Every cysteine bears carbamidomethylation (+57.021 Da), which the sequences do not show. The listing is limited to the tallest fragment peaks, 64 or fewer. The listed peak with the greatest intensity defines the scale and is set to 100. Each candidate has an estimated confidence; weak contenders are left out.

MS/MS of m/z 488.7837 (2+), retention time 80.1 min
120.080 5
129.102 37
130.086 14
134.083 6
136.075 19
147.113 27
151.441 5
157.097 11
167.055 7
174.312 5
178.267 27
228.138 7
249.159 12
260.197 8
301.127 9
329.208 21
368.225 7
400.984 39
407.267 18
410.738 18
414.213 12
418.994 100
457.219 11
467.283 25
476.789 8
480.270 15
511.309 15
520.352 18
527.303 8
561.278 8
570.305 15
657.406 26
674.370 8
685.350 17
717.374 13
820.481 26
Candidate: (carb)-LYHLFLK, probability 0.85; or another sequence or form, probability 0.15
Modified residues: carbamylation on the N-terminus
Molecular formula: C49H73N11O10
Calculated monoisotopic mass: 975.5542 Da
Explained intensity: 53%
Bond coverage: 6 of 6
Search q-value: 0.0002
From protein: Succinate--CoA ligase [GDP-forming] subunit beta, mitochondrial (Suclg2, Q9Z2I8)
Residues: 229-235
Residues whose order the peaks leave open: none
Peak labels: 129.102 -> a1, 147.113 -> y1, 820.481 -> y6, 657.406 -> y5, 329.208 -> y5^2, 136.075 -> imm Y, 407.267 -> y3, 410.738 -> y6^2, 520.352 -> y4, 480.270 -> parent-NH3^2, 570.305 -> b4, 130.086 -> y1-NH3, 717.374 -> b5, 414.213 -> int. YHL, 157.097 -> b1, 457.219 -> b3, 301.127 -> int. YH, 260.197 -> y2, 561.278 -> int. YHLF, 120.080 -> imm F

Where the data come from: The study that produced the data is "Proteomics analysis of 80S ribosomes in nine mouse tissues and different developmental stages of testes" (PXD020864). Sample organism: Mus musculus. Sample details: material: kidney; time: adult; extract: 80S ribosome (monosome) proteins. Enzyme: trypsin. Acquired on Orbitrap Fusion Lumos with HCD.